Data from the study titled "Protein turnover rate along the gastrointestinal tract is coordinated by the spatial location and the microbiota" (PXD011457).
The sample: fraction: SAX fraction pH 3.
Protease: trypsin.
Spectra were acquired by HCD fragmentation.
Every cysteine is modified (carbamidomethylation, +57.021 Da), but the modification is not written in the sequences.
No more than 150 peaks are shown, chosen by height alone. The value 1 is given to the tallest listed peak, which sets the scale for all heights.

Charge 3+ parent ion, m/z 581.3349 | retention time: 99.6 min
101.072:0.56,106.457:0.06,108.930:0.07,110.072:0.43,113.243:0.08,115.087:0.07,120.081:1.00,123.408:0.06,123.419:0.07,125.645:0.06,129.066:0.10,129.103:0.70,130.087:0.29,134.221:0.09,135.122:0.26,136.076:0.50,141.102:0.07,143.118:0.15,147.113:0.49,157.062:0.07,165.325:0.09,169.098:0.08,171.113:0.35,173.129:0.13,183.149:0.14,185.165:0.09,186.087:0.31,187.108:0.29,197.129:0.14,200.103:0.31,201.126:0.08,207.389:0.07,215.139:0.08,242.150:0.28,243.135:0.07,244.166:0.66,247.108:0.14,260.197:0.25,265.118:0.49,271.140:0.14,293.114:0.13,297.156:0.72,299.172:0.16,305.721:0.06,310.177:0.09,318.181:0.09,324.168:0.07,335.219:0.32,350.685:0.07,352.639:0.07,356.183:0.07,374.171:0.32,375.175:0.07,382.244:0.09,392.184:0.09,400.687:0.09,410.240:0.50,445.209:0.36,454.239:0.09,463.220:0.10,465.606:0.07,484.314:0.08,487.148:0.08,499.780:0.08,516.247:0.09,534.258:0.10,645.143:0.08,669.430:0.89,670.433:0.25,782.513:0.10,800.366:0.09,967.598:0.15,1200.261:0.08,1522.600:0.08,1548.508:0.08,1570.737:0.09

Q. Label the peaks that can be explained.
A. {"147.113": "y1", "260.197": "y2", "669.430": "y6", "335.219": "y6(2+)", "782.513": "y7", "967.598": "y9", "293.114": "b2", "392.184": "b3", "463.220": "b4", "534.258": "b5", "129.103": "y1-18", "130.087": "y1-17", "484.314": "y4-17", "374.171": "b3-18", "445.209": "b4-18", "516.247": "b5-18", "265.118": "a2", "242.150": "int. VAA", "271.140": "int. AAQ", "297.156": "int. PAQ", "299.172": "int. QLG", "410.240": "int. QLPA", "101.072": "imm(Q)", "136.076": "imm(Y)", "375.175": "b3-18 M+1", "670.433": "y6 M+1"}

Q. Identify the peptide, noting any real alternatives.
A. {"EYVAAQLGQLPAQLLK": "near certain"}

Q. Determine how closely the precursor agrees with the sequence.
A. m/z calculated: 581.3331. Resulting error: +3.1 ppm.

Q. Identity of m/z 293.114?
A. The ion b2 accounts for m/z 293.114: the first 2 residues (EY), charge 1+.